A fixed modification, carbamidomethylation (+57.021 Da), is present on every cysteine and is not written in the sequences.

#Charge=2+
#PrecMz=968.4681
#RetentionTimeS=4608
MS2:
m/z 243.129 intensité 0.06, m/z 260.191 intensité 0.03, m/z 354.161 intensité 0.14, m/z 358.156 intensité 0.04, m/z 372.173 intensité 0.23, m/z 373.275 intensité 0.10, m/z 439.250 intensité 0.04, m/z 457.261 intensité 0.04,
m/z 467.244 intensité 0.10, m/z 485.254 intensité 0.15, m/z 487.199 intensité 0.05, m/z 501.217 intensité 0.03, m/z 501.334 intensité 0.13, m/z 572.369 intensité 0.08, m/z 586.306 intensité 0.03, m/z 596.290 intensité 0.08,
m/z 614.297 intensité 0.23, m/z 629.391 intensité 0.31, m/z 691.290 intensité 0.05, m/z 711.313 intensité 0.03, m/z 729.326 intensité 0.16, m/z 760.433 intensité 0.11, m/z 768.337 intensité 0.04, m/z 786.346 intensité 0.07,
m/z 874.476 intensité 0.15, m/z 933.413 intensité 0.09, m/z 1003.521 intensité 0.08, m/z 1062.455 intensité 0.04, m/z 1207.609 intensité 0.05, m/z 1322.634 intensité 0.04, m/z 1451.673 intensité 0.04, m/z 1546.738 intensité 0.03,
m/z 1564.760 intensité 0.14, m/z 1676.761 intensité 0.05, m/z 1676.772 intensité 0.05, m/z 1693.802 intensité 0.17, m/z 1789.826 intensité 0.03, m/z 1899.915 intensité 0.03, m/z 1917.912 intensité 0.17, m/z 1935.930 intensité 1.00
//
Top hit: EIELEDGFENMGAQLIK
Confidence: uncertain, 50%
Next best: EIELEDGFENMGAQIIK [uncertain, 50%]
The sequence fits with Ile and with Leu.
Observed mass: 1934.922 Da
What each peak is under the best match: 1935.930 [parent]; 629.391 [y6]; 372.173 [b3]; 614.297 [b5]; 1693.802 [y15]; 729.326 [b6]; 485.254 [b4]; 874.476 [y8]; 1564.760 [y14]; 354.161 [b3-H2O]; 501.334 [y4]; 760.433 [y7]; 467.244 [b4-H2O]; 373.275 [y3]; 933.413 [b8]; 1003.521 [y9]; 596.290 [b5-H2O]; 572.369 [y5]; 786.346 [b7]; 243.129 [b2]; 1676.772 [y15-NH3]; 1676.761 [b15]; 487.199 [int ELED]; 1207.609 [y11]; 768.337 [b7-H2O]; 358.156 [int LED]; 457.261 [a4]; 1062.455 [b9]; 1322.634 [y12]; 1451.673 [y13]; 1789.826 [b16]; 586.306 [a5]; 260.191 [y2]; 711.313 [b6-H2O]; 1546.738 [y14-H2O]

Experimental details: The digesting enzyme was trypsin.